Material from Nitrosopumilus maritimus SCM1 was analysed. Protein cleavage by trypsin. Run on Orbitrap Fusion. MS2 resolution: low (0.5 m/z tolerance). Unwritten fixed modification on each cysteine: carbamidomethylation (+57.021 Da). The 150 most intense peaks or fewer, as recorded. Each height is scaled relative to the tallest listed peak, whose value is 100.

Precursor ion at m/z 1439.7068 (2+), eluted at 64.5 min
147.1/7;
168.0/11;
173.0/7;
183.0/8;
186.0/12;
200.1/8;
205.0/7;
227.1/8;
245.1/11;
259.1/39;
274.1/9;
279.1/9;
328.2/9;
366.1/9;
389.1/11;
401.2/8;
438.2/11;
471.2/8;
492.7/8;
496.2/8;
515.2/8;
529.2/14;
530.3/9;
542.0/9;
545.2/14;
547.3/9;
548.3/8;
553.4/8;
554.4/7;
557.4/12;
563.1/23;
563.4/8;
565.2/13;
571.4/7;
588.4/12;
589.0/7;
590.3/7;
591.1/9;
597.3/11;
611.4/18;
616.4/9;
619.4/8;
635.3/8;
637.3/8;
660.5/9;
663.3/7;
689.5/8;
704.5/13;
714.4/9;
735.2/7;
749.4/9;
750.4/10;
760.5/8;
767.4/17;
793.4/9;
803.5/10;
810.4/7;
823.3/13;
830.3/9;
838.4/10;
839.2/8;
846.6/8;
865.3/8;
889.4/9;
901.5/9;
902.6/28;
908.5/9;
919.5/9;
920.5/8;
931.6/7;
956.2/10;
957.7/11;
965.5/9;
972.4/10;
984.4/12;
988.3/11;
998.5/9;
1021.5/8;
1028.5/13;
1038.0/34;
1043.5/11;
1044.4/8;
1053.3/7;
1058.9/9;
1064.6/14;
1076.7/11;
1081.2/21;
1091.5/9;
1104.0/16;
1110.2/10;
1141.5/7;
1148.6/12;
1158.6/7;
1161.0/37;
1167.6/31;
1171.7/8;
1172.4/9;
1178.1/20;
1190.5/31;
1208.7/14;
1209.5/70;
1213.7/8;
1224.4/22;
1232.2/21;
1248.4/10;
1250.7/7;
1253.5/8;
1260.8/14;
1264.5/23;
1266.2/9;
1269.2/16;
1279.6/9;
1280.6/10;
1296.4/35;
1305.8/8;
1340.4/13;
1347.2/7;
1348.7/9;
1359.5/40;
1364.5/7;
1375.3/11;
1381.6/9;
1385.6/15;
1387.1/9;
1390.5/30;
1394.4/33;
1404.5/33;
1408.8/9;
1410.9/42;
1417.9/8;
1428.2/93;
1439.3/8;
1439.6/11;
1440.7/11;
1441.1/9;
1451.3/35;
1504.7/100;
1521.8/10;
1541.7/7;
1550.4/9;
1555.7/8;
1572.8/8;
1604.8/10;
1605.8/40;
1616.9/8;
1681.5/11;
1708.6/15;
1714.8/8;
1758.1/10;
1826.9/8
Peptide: LGPVAFFSQSGTMGISMLESADTFGLSK
Reliability: 90%
Modified residues: none; Chemical formula: C128H200N30O41S2; Calculated monoisotopic mass: 2877.3929 Da; Intensity explained: 10%; Bond coverage: 8 of 27; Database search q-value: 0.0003; Protein's organism: Nitrosopumilus maritimus
What each peak is:
- 147.1: y_1
- 438.2: b_5
- 557.4: a_6
- 635.3: y_6-NH3
- 704.5: a_7
- 714.4: b_7-H2O
- 749.4: y_7-H2O
- 767.4: y_7
- 838.4: y_8
- 908.5: y_9-NH3
- 919.5: a_9
- 1091.5: b_11
- 1167.6: y_11
- 1280.6: y_12-H2O
- 1305.8: b_13-H2O
- 1385.6: y_13
- 1555.7: y_15
- 1826.9: y_18-H2O